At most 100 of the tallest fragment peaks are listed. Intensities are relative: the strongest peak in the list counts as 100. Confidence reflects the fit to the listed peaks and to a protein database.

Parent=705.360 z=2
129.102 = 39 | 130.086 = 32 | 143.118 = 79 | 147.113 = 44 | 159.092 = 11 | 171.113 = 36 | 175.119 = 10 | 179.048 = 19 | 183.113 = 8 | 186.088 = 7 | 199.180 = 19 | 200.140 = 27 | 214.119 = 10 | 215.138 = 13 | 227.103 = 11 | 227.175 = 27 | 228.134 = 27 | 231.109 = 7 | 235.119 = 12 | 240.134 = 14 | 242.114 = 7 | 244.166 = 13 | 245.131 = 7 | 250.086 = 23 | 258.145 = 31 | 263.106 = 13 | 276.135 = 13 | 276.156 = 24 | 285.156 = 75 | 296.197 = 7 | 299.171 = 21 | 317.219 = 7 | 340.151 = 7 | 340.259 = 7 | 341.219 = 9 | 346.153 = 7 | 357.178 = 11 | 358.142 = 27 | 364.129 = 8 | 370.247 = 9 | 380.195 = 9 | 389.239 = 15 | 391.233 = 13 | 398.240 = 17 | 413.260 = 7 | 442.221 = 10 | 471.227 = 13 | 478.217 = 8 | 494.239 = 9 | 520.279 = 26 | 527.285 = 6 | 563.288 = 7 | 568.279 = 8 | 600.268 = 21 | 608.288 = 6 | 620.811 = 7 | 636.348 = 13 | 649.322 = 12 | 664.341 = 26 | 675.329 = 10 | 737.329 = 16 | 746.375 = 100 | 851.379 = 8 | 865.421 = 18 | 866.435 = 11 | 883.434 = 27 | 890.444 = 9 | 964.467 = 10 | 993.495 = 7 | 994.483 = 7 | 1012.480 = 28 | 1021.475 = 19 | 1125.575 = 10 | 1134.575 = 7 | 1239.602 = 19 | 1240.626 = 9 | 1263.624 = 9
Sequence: AVNLEHPEMLEK [very high, 99%]
Chemical formula: C61H100N16O20S | Intensity explained: 68% | Protein match: Glutathione S-transferase kappa 1 (GSTK1, Q9Y2Q3) | Organism: Homo sapiens | Order not fixed by the main ion series: A1-V2
Fragment annotation: 129.10 [y1-18]; 130.09 [y1-17]; 143.12 [a2]; 147.11 [y1]; 171.11 [b2]; 200.14 [NL-28 internal]; 214.12 [VN internal]; 227.10 [PE internal]; 228.13 [NL internal]; 235.12 [HP internal]; 245.13 [ML internal]; 258.15 [y2-18]; 276.16 [y2]; 285.16 [b3]; 357.18 [NLE internal]; 358.14 [PEM internal]; 370.25 [a4]; 380.20 [LEH internal]; 389.24 [y3]; 398.24 [b4]; 442.22 [y7^2]; 471.23 [PEML internal]; 494.24 [NLEH internal]; 520.28 [y4]; 527.29 [b5]; 563.29 [y9^2]; 600.27 [PEMLE internal]; 636.35 [a6]; 649.32 [y5]; 664.34 [b6]; 746.38 [y6]; 865.42 [y7-18]; 883.43 [y7]; 890.44 [b8]; 1012.48 [y8]; 1021.48 [b9]; 1239.60 [y10]

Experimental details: Organism(s): Homo sapiens. Recorded for this sample: clinical group: histologically normal; time: adult; material: monocytes; extract: basic reversed-phase peptide fractionation; method: basic reversed-phase fractionation, LTQ Orbitrap Elite; fraction: 20. The spectra were recorded with HCD fragmentation.